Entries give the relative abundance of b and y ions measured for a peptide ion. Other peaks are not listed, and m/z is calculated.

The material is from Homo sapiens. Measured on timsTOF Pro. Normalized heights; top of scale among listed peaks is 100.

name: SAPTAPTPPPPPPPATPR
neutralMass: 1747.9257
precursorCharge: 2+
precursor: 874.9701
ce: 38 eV
peakList:
  256.129: 100.0  # b3
  357.177: 55.3  # b4
  428.214: 45.4  # b5
  541.309: 66.0  # y5
  626.314: 41.8  # b7
  638.362: 21.3  # y6
  735.415: 39.7  # y7
  832.468: 64.6  # y8
  929.520: 26.2  # y9
  1026.573: 46.8  # y10
  1111.578: 46.1  # b12
  1123.626: 34.0  # y11
  1321.726: 41.1  # y13

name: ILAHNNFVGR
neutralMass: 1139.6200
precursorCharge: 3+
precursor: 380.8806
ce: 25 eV
peakList:
  227.175: 51.0  # b2
  232.140: 66.7  # y2
  331.209: 70.1  # y3
  422.215: 55.8  # y7 2+
  457.733: 80.3  # y8 2+
  478.277: 100.0  # y4
  514.275: 66.0  # y9 2+
  592.320: 87.1  # y5
  663.357: 29.2  # b6
  706.363: 98.6  # y6
  843.422: 47.6  # y7
  914.459: 56.4  # y8

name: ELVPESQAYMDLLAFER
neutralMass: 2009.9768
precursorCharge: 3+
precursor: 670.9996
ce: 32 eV
peakList:
  342.202: 74.0  # b3
  439.255: 19.2  # b4
  451.230: 34.3  # y3
  497.755: 47.0  # y8 2+
  522.267: 100.0  # y4
  635.351: 60.3  # y5
  748.435: 40.6  # y6
  783.388: 35.6  # b7
  835.398: 12.8  # y14 2+
  854.425: 15.5  # b8
  863.462: 56.2  # y7
  994.503: 16.9  # y8
  1017.489: 25.6  # b9
  1148.529: 4.6  # b10
  1157.566: 17.8  # y9
  1228.603: 29.2  # y10
  1263.556: 20.5  # b11

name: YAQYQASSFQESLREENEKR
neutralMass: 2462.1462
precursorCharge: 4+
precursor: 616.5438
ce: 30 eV
peakList:
  235.108: 16.2  # b2
  303.214: 27.2  # y2
  363.166: 33.6  # b3
  432.257: 13.3  # y3
  480.746: 9.8  # y7 2+
  526.230: 43.7  # b4
  537.289: 8.9  # y8 2+
  546.299: 14.4  # y4
  580.805: 30.0  # y9 2+
  645.326: 85.2  # y10 2+
  654.288: 33.3  # b5
  675.342: 13.5  # y5
  709.355: 100.0  # y11 2+
  725.325: 5.8  # b6
  782.889: 15.9  # y12 2+
  804.385: 11.6  # y6
  812.357: 9.6  # b7
  826.405: 67.7  # y13 2+
  869.921: 52.1  # y14 2+
  899.389: 14.5  # b8
  905.440: 30.7  # y15 2+
  959.434: 10.6  # b16 2+
  960.486: 17.9  # y7
  969.469: 11.0  # y16 2+
  1046.458: 7.0  # b9
  1051.001: 15.3  # y17 2+

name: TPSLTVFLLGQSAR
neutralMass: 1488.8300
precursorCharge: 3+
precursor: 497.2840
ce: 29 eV
peakList:
  231.127: 5.7  # y4 2+
  246.156: 6.1  # y2
  286.140: 4.7  # b3
  316.180: 9.1  # y6 2+
  333.188: 14.5  # y3
  399.224: 11.6  # b4
  446.256: 3.5  # y8 2+
  461.247: 19.9  # y4
  500.271: 4.4  # b5
  518.268: 100.0  # y5
  546.314: 0.7  # y10 2+
  599.340: 14.8  # b6
  631.352: 53.5  # y6
  646.372: 5.8  # y12 2+
  744.436: 12.3  # y7
  746.408: 10.0  # b7
  859.492: 5.8  # b8
  891.505: 8.4  # y8
  972.576: 3.1  # b9
  990.573: 4.8  # y9

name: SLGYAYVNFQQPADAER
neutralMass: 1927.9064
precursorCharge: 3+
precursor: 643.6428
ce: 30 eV
peakList:
  258.145: 16.2  # b3
  329.661: 28.6  # y6 2+
  375.199: 38.1  # y3
  421.208: 15.3  # b4
  490.226: 41.2  # y4
  492.245: 18.5  # b5
  531.254: 10.1  # y9 2+
  561.263: 34.0  # y5
  637.810: 13.1  # y11 2+
  655.309: 11.3  # b6
  658.315: 100.0  # y6
  754.377: 10.6  # b7
  786.374: 44.4  # y7
  868.420: 24.3  # b8
  914.433: 20.0  # y8
  921.444: 10.4  # y16 2+
  1015.488: 11.5  # b9
  1061.501: 8.8  # y9
  1175.544: 16.7  # y10
  1271.605: 14.6  # b11
  1274.612: 13.5  # y11